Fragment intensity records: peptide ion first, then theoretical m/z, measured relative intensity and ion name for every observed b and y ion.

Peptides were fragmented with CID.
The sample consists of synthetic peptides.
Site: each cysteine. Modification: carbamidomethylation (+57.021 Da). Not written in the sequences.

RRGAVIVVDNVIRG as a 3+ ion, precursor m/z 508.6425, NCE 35
moz = 157.108, intensity = 1, annotation = b2(2+)
moz = 173.116, intensity = 3, annotation = y3(2+)
moz = 185.619, intensity = 1, annotation = b3(2+)
moz = 221.138, intensity = 2, annotation = b4(2+)
moz = 232.140, intensity = 2, annotation = y2
moz = 270.672, intensity = 8, annotation = b5(2+)
moz = 313.210, intensity = 12, annotation = b2
moz = 327.214, intensity = 9, annotation = b6(2+)
moz = 337.185, intensity = 1, annotation = y6(2+)
moz = 345.224, intensity = 6, annotation = y3
moz = 370.231, intensity = 1, annotation = b3
moz = 376.748, intensity = 28, annotation = b7(2+)
moz = 386.719, intensity = 2, annotation = y7(2+)
moz = 426.282, intensity = 16, annotation = b8(2+)
moz = 436.253, intensity = 3, annotation = y8(2+)
moz = 441.268, intensity = 8, annotation = b4
moz = 444.293, intensity = 5, annotation = y4
moz = 483.796, intensity = 100, annotation = b9(2+)
moz = 492.795, intensity = 1, annotation = y9(2+)
moz = 540.336, intensity = 12, annotation = b5
moz = 540.817, intensity = 12, annotation = b10(2+)
moz = 542.330, intensity = 1, annotation = y10(2+)
moz = 558.336, intensity = 43, annotation = y5
moz = 577.848, intensity = 1, annotation = y11(2+)
moz = 590.352, intensity = 16, annotation = b11(2+)
moz = 606.359, intensity = 1, annotation = y12(2+)
moz = 646.893, intensity = 8, annotation = b12(2+)
moz = 653.421, intensity = 5, annotation = b6
moz = 673.363, intensity = 26, annotation = y6
moz = 684.410, intensity = 5, annotation = y13(2+)
moz = 752.489, intensity = 4, annotation = b7
moz = 772.431, intensity = 23, annotation = y7
moz = 851.557, intensity = 1, annotation = b8
moz = 871.500, intensity = 6, annotation = y8
moz = 966.584, intensity = 1, annotation = b9
moz = 984.584, intensity = 2, annotation = y9
moz = 1080.627, intensity = 1, annotation = b10
moz = 1083.652, intensity = 1, annotation = y10
moz = 1154.689, intensity = 1, annotation = y11
moz = 1179.696, intensity = 1, annotation = b11
moz = 1211.711, intensity = 1, annotation = y12

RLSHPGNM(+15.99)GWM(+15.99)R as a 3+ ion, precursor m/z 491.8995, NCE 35
moz = 161.581, intensity = 1, annotation = y2(2+)
moz = 175.119, intensity = 19, annotation = y1
moz = 179.116, intensity = 2, annotation = b3(2+)
moz = 247.645, intensity = 26, annotation = b4(2+)
moz = 270.192, intensity = 15, annotation = b2
moz = 283.131, intensity = 2, annotation = y4(2+)
moz = 296.172, intensity = 8, annotation = b5(2+)
moz = 322.154, intensity = 19, annotation = y2
moz = 324.682, intensity = 46, annotation = b6(2+)
moz = 356.649, intensity = 14, annotation = y5(2+)
moz = 357.224, intensity = 35, annotation = b3
moz = 381.704, intensity = 65, annotation = b7(2+)
moz = 413.670, intensity = 19, annotation = y6(2+)
moz = 442.181, intensity = 13, annotation = y7(2+)
moz = 455.222, intensity = 67, annotation = b8(2+)
moz = 483.732, intensity = 64, annotation = b9(2+)
moz = 490.707, intensity = 1, annotation = y8(2+)
moz = 494.283, intensity = 65, annotation = b4
moz = 508.234, intensity = 15, annotation = y3
moz = 559.237, intensity = 5, annotation = y9(2+)
moz = 565.255, intensity = 100, annotation = y4
moz = 576.772, intensity = 15, annotation = b10(2+)
moz = 591.336, intensity = 2, annotation = b5
moz = 602.753, intensity = 11, annotation = y10(2+)
moz = 648.358, intensity = 31, annotation = b6
moz = 650.290, intensity = 35, annotation = b11(2+)
moz = 659.295, intensity = 24, annotation = y11(2+)
moz = 712.291, intensity = 30, annotation = y5
moz = 762.401, intensity = 30, annotation = b7
moz = 826.333, intensity = 43, annotation = y6
moz = 883.355, intensity = 45, annotation = y7
moz = 909.436, intensity = 1, annotation = b8
moz = 966.457, intensity = 1, annotation = b9
moz = 980.408, intensity = 16, annotation = y8

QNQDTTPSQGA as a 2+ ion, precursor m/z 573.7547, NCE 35
moz = 243.109, intensity = 1, annotation = b2
moz = 275.135, intensity = 2, annotation = y3
moz = 362.167, intensity = 1, annotation = y4
moz = 371.167, intensity = 1, annotation = b3
moz = 459.220, intensity = 100, annotation = y5
moz = 486.194, intensity = 3, annotation = b4
moz = 560.267, intensity = 62, annotation = y6
moz = 587.242, intensity = 36, annotation = b5
moz = 661.315, intensity = 3, annotation = y7
moz = 688.290, intensity = 81, annotation = b6
moz = 776.342, intensity = 1, annotation = y8
moz = 785.342, intensity = 1, annotation = b7
moz = 872.374, intensity = 3, annotation = b8
moz = 904.401, intensity = 1, annotation = y9
moz = 1000.433, intensity = 7, annotation = b9

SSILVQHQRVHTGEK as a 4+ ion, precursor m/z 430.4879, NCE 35
moz = 147.113, intensity = 3, annotation = y1
moz = 167.092, intensity = 1, annotation = y3(2+)
moz = 175.071, intensity = 5, annotation = b2
moz = 191.099, intensity = 1, annotation = y5(3+)
moz = 217.616, intensity = 1, annotation = y4(2+)
moz = 224.122, intensity = 1, annotation = y6(3+)
moz = 276.155, intensity = 1, annotation = y2
moz = 276.156, intensity = 1, annotation = y7(3+)
moz = 286.145, intensity = 1, annotation = y5(2+)
moz = 288.155, intensity = 2, annotation = b3
moz = 333.177, intensity = 1, annotation = y3
moz = 364.528, intensity = 1, annotation = y9(3+)
moz = 383.216, intensity = 1, annotation = b7(2+)
moz = 401.239, intensity = 1, annotation = b4
moz = 407.215, intensity = 1, annotation = y10(3+)
moz = 434.225, intensity = 1, annotation = y4
moz = 440.237, intensity = 10, annotation = y11(3+)
moz = 447.246, intensity = 1, annotation = b8(2+)
moz = 462.925, intensity = 1, annotation = b12(3+)
moz = 477.932, intensity = 50, annotation = y12(3+)
moz = 481.932, intensity = 1, annotation = b13(3+)
moz = 500.308, intensity = 1, annotation = b5
moz = 515.627, intensity = 100, annotation = y13(3+)
moz = 524.946, intensity = 3, annotation = b14(3+)
moz = 525.296, intensity = 3, annotation = b9(2+)
moz = 544.637, intensity = 14, annotation = y14(3+)
moz = 546.289, intensity = 3, annotation = y9(2+)
moz = 571.283, intensity = 1, annotation = y5
moz = 610.318, intensity = 1, annotation = y10(2+)
moz = 628.366, intensity = 1, annotation = b6
moz = 643.360, intensity = 1, annotation = b11(2+)
moz = 659.852, intensity = 5, annotation = y11(2+)
moz = 670.352, intensity = 1, annotation = y6
moz = 716.394, intensity = 1, annotation = y12(2+)
moz = 722.394, intensity = 1, annotation = b13(2+)
moz = 765.425, intensity = 1, annotation = b7
moz = 772.936, intensity = 1, annotation = y13(2+)
moz = 786.916, intensity = 1, annotation = b14(2+)
moz = 816.452, intensity = 1, annotation = y14(2+)
moz = 826.453, intensity = 1, annotation = y7
moz = 893.484, intensity = 1, annotation = b8
moz = 954.512, intensity = 1, annotation = y8

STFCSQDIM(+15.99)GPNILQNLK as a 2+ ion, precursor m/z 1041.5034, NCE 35
moz = 336.155, intensity = 1, annotation = b3
moz = 374.240, intensity = 8, annotation = y3
moz = 496.186, intensity = 3, annotation = b4
moz = 498.795, intensity = 1, annotation = y9(2+)
moz = 502.298, intensity = 16, annotation = y4
moz = 572.313, intensity = 1, annotation = y10(2+)
moz = 583.218, intensity = 2, annotation = b5
moz = 615.382, intensity = 30, annotation = y5
moz = 686.369, intensity = 1, annotation = y12(2+)
moz = 711.277, intensity = 5, annotation = b6
moz = 728.466, intensity = 6, annotation = y6
moz = 750.398, intensity = 2, annotation = y13(2+)
moz = 793.914, intensity = 3, annotation = y14(2+)
moz = 826.304, intensity = 13, annotation = b7
moz = 842.509, intensity = 2, annotation = y7
moz = 873.929, intensity = 14, annotation = y15(2+)
moz = 939.388, intensity = 44, annotation = b8
moz = 939.562, intensity = 44, annotation = y8
moz = 996.584, intensity = 100, annotation = y9
moz = 1086.423, intensity = 19, annotation = b9
moz = 1143.445, intensity = 84, annotation = b10
moz = 1143.619, intensity = 84, annotation = y10
moz = 1240.497, intensity = 1, annotation = b11
moz = 1256.703, intensity = 22, annotation = y11
moz = 1354.540, intensity = 7, annotation = b12
moz = 1371.730, intensity = 27, annotation = y12
moz = 1467.624, intensity = 24, annotation = b13
moz = 1499.789, intensity = 6, annotation = y13
moz = 1580.708, intensity = 16, annotation = b14
moz = 1586.821, intensity = 14, annotation = y14
moz = 1708.767, intensity = 11, annotation = b15
moz = 1746.851, intensity = 1, annotation = y15
moz = 1822.810, intensity = 3, annotation = b16
moz = 1893.920, intensity = 1, annotation = y16
moz = 1935.894, intensity = 4, annotation = b17

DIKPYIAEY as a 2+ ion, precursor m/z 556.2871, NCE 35
moz = 182.081, intensity = 37, annotation = y1
moz = 229.118, intensity = 17, annotation = b2
moz = 309.168, intensity = 1, annotation = b5(2+)
moz = 311.124, intensity = 9, annotation = y2
moz = 357.213, intensity = 6, annotation = b3
moz = 365.710, intensity = 1, annotation = b6(2+)
moz = 382.161, intensity = 12, annotation = y3
moz = 401.229, intensity = 9, annotation = b7(2+)
moz = 442.232, intensity = 1, annotation = y7(2+)
moz = 454.266, intensity = 1, annotation = b4
moz = 465.750, intensity = 46, annotation = b8(2+)
moz = 495.245, intensity = 3, annotation = y4
moz = 498.774, intensity = 1, annotation = y8(2+)
moz = 617.329, intensity = 3, annotation = b5
moz = 658.308, intensity = 1, annotation = y5
moz = 730.413, intensity = 26, annotation = b6
moz = 755.361, intensity = 23, annotation = y6
moz = 801.451, intensity = 33, annotation = b7
moz = 883.456, intensity = 35, annotation = y7
moz = 930.493, intensity = 100, annotation = b8
moz = 996.540, intensity = 1, annotation = y8

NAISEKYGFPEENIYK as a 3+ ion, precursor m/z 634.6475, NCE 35
moz = 186.087, intensity = 1, annotation = b2
moz = 212.134, intensity = 1, annotation = y3(2+)
moz = 269.155, intensity = 1, annotation = y4(2+)
moz = 299.171, intensity = 10, annotation = b3
moz = 310.176, intensity = 1, annotation = y2
moz = 322.174, intensity = 1, annotation = b6(2+)
moz = 386.203, intensity = 1, annotation = b4
moz = 398.198, intensity = 1, annotation = y6(2+)
moz = 403.706, intensity = 1, annotation = b7(2+)
moz = 423.260, intensity = 1, annotation = y3
moz = 432.217, intensity = 1, annotation = b8(2+)
moz = 446.724, intensity = 22, annotation = y7(2+)
moz = 505.751, intensity = 2, annotation = b9(2+)
moz = 515.246, intensity = 1, annotation = b5
moz = 520.258, intensity = 4, annotation = y8(2+)
moz = 537.303, intensity = 2, annotation = y4
moz = 548.769, intensity = 1, annotation = y9(2+)
moz = 554.277, intensity = 1, annotation = b10(2+)
moz = 618.798, intensity = 2, annotation = b11(2+)
moz = 630.301, intensity = 1, annotation = y10(2+)
moz = 643.341, intensity = 1, annotation = b6
moz = 666.346, intensity = 2, annotation = y5
moz = 683.320, intensity = 1, annotation = b12(2+)
moz = 694.348, intensity = 1, annotation = y11(2+)
moz = 740.341, intensity = 1, annotation = b13(2+)
moz = 758.870, intensity = 8, annotation = y12(2+)
moz = 795.388, intensity = 2, annotation = y6
moz = 796.883, intensity = 2, annotation = b14(2+)
moz = 802.386, intensity = 100, annotation = y13(2+)
moz = 806.404, intensity = 1, annotation = b7
moz = 858.928, intensity = 76, annotation = y14(2+)
moz = 863.426, intensity = 2, annotation = b8
moz = 878.415, intensity = 1, annotation = b15(2+)
moz = 892.441, intensity = 15, annotation = y7
moz = 894.446, intensity = 3, annotation = y15(2+)
moz = 1010.494, intensity = 9, annotation = b9
moz = 1039.510, intensity = 1, annotation = y8
moz = 1096.531, intensity = 1, annotation = y9
moz = 1107.547, intensity = 1, annotation = b10
moz = 1259.594, intensity = 1, annotation = y10
moz = 1365.632, intensity = 1, annotation = b12
moz = 1387.689, intensity = 1, annotation = y11